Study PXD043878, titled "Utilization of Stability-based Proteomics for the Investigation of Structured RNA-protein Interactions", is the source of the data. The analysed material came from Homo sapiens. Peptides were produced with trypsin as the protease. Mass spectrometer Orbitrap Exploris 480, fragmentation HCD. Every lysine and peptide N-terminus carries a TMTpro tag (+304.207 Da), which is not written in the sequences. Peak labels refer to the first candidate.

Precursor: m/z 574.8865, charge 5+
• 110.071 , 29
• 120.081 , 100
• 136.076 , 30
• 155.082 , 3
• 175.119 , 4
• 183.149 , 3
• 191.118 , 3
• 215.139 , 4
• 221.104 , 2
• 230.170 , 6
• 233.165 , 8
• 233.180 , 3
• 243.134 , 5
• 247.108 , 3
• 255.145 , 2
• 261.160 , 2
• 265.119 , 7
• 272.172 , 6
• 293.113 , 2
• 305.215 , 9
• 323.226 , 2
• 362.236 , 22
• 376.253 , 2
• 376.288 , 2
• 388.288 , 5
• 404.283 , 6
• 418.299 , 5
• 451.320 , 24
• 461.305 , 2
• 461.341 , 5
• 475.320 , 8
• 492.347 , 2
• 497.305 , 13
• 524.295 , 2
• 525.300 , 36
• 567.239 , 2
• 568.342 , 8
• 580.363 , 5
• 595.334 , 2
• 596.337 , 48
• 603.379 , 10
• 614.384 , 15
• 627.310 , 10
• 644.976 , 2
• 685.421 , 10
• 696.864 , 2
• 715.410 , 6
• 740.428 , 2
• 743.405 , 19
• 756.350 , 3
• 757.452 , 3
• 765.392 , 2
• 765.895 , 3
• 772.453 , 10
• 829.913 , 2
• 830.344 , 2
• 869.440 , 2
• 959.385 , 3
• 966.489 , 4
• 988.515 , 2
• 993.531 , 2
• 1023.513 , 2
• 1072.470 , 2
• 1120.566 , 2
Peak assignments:
451.320  y1
614.384  y2
685.421  y3
772.453  y4
362.236  b1
525.300  b2
596.337  b3
743.405  b4
497.305  a2
568.342  a3
715.410  a4
215.139  int. IE-CO
233.165  int. FI-CO
243.134  int. IE
261.160  int. FI
265.119  int. EY-CO
293.113  int. EY
110.071  immonium H
120.081  immonium F
136.076  immonium Y
305.215  tag ion
Peptide: GYAFIEYEHERDM[Oxidation]HSAYK [fairly high, 90%]
PTMs: oxidation on M13
Precursor mass error: -1.0 ppm
Matched intensity: 74%
Species: Homo sapiens